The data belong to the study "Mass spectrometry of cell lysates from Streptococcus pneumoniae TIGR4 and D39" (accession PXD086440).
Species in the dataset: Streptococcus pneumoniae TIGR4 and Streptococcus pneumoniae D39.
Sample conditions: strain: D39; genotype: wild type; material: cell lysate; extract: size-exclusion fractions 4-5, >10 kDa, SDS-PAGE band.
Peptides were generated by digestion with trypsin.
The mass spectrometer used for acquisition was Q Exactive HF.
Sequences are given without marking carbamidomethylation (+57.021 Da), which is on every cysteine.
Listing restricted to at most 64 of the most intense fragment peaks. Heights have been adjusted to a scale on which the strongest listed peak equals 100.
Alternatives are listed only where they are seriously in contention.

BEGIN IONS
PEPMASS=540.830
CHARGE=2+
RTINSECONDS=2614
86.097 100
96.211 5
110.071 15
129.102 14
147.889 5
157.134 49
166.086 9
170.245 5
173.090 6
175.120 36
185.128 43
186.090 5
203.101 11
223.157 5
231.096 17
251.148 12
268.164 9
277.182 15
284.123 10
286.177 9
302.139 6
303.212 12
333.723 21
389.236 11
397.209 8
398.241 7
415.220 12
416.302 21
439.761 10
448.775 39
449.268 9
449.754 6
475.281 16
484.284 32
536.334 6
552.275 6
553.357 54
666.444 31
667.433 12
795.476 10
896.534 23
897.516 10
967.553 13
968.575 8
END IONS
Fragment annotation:
- immonium L/I, 86.097
- immonium H, 110.071
- a2, 157.134
- y1, 175.120
- b2, 185.128
- TE-CO internal, 203.101
- LH-CO internal, 223.157
- TE internal, 231.096
- LH internal, 251.148
- b3-H2O, 268.164
- y4++, 277.182
- b3, 286.177
- y2, 303.212
- y5++, 333.723
- y6-H2O++, 389.236
- b4-H2O, 397.209
- y6++, 398.241
- b4, 415.220
- y3, 416.302
- y7-H2O++, 439.761
- y7++, 448.775
- y8-H2O++, 475.281
- y8++, 484.284
- y4-NH3, 536.334
- y4, 553.357
- y5, 666.444
- y6, 795.476
- y7, 896.534
- y8, 967.553
Candidate: IATELHLKR, probability 99%
Modifications: none
Matched intensity: 85%
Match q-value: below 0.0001
Protein match: Lysine--tRNA ligase (lysS, Q04LI2)
Location: 232-240
Neutral mass: 1079.645 Da